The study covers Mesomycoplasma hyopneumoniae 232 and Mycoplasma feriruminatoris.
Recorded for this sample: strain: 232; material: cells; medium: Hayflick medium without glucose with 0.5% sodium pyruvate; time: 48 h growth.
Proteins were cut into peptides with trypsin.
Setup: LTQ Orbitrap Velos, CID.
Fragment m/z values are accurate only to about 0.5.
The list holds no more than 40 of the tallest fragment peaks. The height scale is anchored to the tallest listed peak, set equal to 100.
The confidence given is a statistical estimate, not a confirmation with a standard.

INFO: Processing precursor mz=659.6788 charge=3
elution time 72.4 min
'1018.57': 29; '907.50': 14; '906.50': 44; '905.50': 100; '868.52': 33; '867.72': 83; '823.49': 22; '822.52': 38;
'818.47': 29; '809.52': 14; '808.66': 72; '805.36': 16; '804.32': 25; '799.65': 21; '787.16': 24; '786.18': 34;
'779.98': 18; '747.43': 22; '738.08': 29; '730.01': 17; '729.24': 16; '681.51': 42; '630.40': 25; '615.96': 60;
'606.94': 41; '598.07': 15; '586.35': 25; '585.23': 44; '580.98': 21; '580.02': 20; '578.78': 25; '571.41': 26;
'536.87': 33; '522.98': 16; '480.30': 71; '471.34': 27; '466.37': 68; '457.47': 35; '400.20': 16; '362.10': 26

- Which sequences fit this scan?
  1. (pyro)-QLHGTTNSHLSAMIIGVSK (prob. 0.99)

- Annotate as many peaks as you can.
  362.10  b3
471.34  b9-H2O^2
480.30  b9^2
536.87  b10^2
571.41  b11-H2O^2
578.78  y11^2
585.23  y17^3
606.94  b12-H2O^2
615.96  b12^2
681.51  b13^2
738.08  b14^2
747.43  y7
779.98  y15^2
804.32  b8-H2O
808.66  y16^2
818.47  y8
905.50  y9
906.50  y9 iso1
1018.57  y10

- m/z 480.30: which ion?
  m/z 480.30 is assigned as b9^2, that is, the first 9 residues (QLHGTTNSH), charge 2+.

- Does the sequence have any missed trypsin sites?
  No.